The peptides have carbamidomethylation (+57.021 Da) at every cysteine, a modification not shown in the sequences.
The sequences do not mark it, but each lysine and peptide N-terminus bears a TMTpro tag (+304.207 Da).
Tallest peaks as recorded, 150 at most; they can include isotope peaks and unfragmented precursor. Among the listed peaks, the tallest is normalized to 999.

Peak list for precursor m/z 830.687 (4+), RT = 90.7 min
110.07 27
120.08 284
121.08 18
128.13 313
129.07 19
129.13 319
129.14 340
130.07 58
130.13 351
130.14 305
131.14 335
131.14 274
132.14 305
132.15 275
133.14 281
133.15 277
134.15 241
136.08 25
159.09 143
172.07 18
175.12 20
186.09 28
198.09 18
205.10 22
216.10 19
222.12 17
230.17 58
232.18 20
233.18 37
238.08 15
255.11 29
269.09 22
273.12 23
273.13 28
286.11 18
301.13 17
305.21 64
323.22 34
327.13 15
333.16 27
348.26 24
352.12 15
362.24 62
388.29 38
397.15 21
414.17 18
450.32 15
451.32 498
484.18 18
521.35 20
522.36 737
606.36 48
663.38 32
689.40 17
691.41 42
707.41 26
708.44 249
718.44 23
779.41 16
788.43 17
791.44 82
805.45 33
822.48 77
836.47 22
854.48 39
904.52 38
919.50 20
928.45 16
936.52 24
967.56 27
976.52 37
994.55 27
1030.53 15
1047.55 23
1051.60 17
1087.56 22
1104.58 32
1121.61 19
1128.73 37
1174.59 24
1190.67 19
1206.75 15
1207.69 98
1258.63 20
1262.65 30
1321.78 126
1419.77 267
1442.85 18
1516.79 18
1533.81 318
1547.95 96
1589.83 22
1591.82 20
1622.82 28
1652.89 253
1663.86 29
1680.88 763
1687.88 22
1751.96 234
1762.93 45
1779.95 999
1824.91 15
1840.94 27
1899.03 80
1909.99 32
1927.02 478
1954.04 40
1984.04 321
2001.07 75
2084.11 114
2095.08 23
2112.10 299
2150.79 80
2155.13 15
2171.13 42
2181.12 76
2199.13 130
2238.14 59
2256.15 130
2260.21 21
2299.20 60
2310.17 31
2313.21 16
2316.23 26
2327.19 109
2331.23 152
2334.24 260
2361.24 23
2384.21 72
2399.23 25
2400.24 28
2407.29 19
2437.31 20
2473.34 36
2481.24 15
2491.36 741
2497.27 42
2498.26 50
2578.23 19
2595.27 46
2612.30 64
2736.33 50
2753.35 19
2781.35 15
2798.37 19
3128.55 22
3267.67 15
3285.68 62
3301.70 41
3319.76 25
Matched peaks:
120.08  Imm-F
121.08  Imm-F iso1
128.13  reporter ion
129.07  internal GA
129.13  reporter ion
129.14  reporter ion
130.13  reporter ion
130.14  reporter ion
131.14  reporter ion
131.14  reporter ion
132.14  reporter ion
132.15  reporter ion
133.14  reporter ion
133.15  reporter ion
134.15  reporter ion
159.09  Imm-W
172.07  internal GN
186.09  internal GQ
198.09  internal QS-H2O
205.10  internal FG
216.10  internal QS
255.11  internal GQS-H2O
273.12  internal GQS
273.13  internal NW-CO
286.11  internal GNN
301.13  internal NW
305.21  whole tag
327.13  internal PDN
333.16  internal FGQ
362.24  b1
451.32  y1
522.36  y2
606.36  b3
663.38  b4
691.41  y3-NH3
708.44  y3
791.44  b5
805.45  y4-NH3
822.48  y4
904.52  b6
919.50  y5-NH3
936.52  y5
976.52  y6-NH3
1047.55  y7-NH3
1051.60  b7
1104.58  y8-NH3
1121.61  y8
1190.67  b8-NH3
1207.69  b8
1419.77  b10
1516.79  b11-NH3
1533.81  b11
1622.82  y13-NH3
1652.89  a12
1663.86  b12-NH3
1680.88  b12
1751.96  a13
1762.93  b13-NH3
1779.95  b13
1899.03  a14
1909.99  b14-NH3
1927.02  b14
1984.04  b15
2084.11  a16
2095.08  b16-NH3
2112.10  b16
2171.13  a17
2181.12  b17-H2O
2199.13  b17
2238.14  b18-H2O
2256.15  b18
2299.20  a19
2310.17  b19-NH3
2327.19  b19
2384.21  b20
2481.24  b21-NH3
2595.27  b22-NH3
2612.30  b22
2781.35  b23-NH3
2798.37  b23
Interpretation: GPFGQIFRPDNFVFGQSGAGNNWAK
Est. probability: 99%
Mods: only the fixed ones
Molecular formula: C141[13C]14H225N37[15N]4O40
Intensity explained: 79%
Backbone bonds with an ion: 22 of 24
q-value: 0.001
Observed mass: 3318.719 Da
Termini: one end was not made by the enzyme
Order not fixed by the main ion series: P2-F3, P9-D10

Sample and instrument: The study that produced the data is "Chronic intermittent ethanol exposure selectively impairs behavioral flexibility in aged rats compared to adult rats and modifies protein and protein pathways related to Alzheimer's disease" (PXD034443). Taxon: Rattus norvegicus. Conditions of this sample: material: hippocampus; time: aged (70 weeks old at start); tmt mix: ethanol gavage and water gavage rats; fraction: 24. Protein digestion was performed with trypsin. For these measurements the instrument was Q Exactive HF.